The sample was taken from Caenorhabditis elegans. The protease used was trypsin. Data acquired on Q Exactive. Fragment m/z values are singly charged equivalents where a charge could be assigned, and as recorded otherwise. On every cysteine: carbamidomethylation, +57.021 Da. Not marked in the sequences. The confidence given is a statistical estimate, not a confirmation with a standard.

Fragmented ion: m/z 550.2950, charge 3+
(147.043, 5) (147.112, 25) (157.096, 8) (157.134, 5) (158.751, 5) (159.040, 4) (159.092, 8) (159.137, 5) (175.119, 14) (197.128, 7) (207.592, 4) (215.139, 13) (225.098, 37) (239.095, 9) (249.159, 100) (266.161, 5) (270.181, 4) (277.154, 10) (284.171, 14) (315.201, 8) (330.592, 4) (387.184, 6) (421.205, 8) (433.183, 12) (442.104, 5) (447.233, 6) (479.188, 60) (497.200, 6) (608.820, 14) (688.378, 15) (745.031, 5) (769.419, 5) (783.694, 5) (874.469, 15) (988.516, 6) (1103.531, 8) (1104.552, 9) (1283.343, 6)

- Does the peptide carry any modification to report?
  No, nothing to report.

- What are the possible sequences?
  YLGVLDNSVQLYHK (near certain, 99%)

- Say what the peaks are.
  - 147.112: y1
- 284.171: y2
- 447.233: y3
- 688.378: y5
- 874.469: y7
- 988.516: y8
- 1103.531: y9
- 608.820: y10 2+
- 277.154: b2
- 266.161: y2-H2O
- 249.159: a2
- 157.096: internal-GV
- 270.181: internal-LGV

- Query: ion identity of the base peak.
  Peak m/z 249.159 -> a2: the first 2 residues (YL), charge 1+, minus CO.